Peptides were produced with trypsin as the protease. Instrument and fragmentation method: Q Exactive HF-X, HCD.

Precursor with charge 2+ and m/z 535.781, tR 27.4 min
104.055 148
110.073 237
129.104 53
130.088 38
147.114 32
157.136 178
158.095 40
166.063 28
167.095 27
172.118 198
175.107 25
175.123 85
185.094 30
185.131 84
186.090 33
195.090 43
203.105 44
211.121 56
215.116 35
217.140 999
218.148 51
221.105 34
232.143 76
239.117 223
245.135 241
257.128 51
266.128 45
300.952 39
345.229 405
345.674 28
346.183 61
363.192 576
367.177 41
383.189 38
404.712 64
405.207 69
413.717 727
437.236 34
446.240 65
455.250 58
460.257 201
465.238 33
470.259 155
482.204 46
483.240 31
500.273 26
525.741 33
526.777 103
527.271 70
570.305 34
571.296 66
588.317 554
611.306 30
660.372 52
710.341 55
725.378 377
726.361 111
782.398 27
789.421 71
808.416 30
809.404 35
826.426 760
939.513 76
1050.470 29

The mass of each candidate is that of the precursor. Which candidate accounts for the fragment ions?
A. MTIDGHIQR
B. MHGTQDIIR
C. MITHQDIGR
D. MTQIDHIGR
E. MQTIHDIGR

The answer is C. b and y ion matches: 5 for A, 2 for B, 14 for C, 4 for D and 6 for E.

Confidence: 99%
Interpreted peaks: 175.123: y(1), 232.143: y(2), 345.229: y(3), 460.257: y(4), 588.317: y(5), 725.378: y(6), 363.192: y(6)²⁺, 826.426: y(7), 413.717: y(7)²⁺, 939.513: y(8), 470.259: y(8)²⁺, 245.135: b(2), 346.183: b(3), 483.240: b(4), 611.306: b(5), 158.095: y(1)-NH3, 215.116: y(2)-NH3, 570.305: y(5)-H2O, 571.296: y(5)-NH3, 808.416: y(7)-H2O, 809.404: y(7)-NH3, 404.712: y(7)-H2O²⁺, 405.207: y(7)-NH3²⁺, 465.238: b(4)-H2O, 217.140: a(2), 455.250: a(4), 526.777: parent-H2O²⁺, 527.271: parent-NH3²⁺, 211.121: TH-CO internal, 221.105: TH-H2O internal, 239.117: TH internal, 266.128: HQ internal, 367.177: THQ internal, 482.204: THQD internal, 104.055: imm. M, 110.073: imm. H